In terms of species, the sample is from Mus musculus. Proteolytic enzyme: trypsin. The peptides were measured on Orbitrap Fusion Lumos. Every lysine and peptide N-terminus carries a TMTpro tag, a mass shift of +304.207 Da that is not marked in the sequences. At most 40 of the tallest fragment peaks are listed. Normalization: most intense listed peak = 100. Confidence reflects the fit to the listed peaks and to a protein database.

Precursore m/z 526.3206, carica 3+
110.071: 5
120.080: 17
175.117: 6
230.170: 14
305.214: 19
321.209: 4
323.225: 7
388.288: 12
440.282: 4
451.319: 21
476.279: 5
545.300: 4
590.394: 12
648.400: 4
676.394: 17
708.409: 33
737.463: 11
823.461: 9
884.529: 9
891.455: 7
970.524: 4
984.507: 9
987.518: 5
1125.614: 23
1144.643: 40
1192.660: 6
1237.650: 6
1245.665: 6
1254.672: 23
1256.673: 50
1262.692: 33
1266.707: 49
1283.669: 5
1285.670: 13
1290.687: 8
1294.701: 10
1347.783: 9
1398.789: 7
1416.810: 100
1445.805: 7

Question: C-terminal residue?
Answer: Lysine (K).

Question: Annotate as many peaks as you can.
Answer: 451.319 is y1; 305.214 is tag ion; 676.394 is b4; 120.080 is immonium F; 590.394 is y2-NH3; 737.463 is y3-NH3; 823.461 is b5; 884.529 is y4-NH3; 476.279 is b2; 648.400 is a4; 545.300 is b3-H2O; 970.524 is b6

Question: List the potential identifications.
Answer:
1. GNSLFFRK (0.99)

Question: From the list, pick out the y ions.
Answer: y1.

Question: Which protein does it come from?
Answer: Mitochondrial carrier homolog 2 (Mtch2, Q791V5), residues 281 to 288.

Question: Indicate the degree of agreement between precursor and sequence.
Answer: The computed m/z is 526.3200; the error is therefore +1.1 ppm.

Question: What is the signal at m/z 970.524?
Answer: Ion: b6. m/z: 970.524. Corresponds to the first 6 residues (GNSLFF), charge 1+.